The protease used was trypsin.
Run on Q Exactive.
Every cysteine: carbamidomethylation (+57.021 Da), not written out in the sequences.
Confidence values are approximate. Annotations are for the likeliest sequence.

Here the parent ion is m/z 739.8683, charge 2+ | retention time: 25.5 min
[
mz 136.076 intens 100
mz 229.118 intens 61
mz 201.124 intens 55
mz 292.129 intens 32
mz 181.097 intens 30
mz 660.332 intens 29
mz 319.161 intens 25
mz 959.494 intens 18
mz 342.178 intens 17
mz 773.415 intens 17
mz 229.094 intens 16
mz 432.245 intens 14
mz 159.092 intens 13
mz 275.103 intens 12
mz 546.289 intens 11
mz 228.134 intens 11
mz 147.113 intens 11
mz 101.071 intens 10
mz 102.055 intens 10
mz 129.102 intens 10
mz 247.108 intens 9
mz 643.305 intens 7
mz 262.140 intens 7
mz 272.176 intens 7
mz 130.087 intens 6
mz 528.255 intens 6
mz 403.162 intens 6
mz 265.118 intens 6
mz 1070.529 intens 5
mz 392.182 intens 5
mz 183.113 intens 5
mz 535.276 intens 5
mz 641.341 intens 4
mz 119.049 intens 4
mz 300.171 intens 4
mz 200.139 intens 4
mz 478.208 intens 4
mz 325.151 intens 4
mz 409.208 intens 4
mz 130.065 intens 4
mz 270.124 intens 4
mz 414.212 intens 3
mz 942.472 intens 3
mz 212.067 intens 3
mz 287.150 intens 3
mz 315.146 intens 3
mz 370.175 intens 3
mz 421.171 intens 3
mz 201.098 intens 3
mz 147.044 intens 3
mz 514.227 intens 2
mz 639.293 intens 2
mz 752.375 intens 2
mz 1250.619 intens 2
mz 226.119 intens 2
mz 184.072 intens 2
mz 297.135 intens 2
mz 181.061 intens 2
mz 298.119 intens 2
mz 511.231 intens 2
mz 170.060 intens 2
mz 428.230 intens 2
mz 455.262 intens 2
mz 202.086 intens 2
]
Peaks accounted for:
| m/z | ion |
|---|---|
| 101.071 | Imm-Q |
| 102.055 | Imm-E |
| 129.102 | y1-H2O |
| 130.087 | y1-NH3 |
| 136.076 | Imm-Y |
| 147.113 | y1 |
| 159.092 | Imm-W |
| 200.139 | int IN-CO |
| 201.098 | int NN-CO |
| 201.124 | a2 |
| 228.134 | int IN |
| 229.094 | int NN |
| 229.118 | b2 |
| 262.140 | y2 |
| 272.176 | int WI-CO |
| 287.150 | int QW-CO |
| 292.129 | int YQ |
| 300.171 | int WI |
| 315.146 | int QW |
| 319.161 | y3 |
| 342.178 | int INN |
| 392.182 | b3 |
| 403.162 | int EYQ-H2O |
| 414.212 | int WIN |
| 421.171 | int EYQ |
| 428.230 | int QWI |
| 432.245 | y4 |
| 455.262 | int INNI |
| 478.208 | int YQW |
| 528.255 | int WINN |
| 535.276 | y9-H2O++ |
| 546.289 | y5 |
| 643.305 | y6-NH3 |
| 660.332 | y6 |
| 773.415 | y7 |
| 942.472 | y8-NH3 |
| 959.494 | y8 |
| 1070.529 | y9-NH3 |
| 1250.619 | y10 |
Proposed peptide: VEYQWINNIGDK
Chance of being right: 0.99
PTMs: none
Molecular formula: C67H99N17O21
Error: +1.3 ppm
Order not shown by the fragments: V1-E2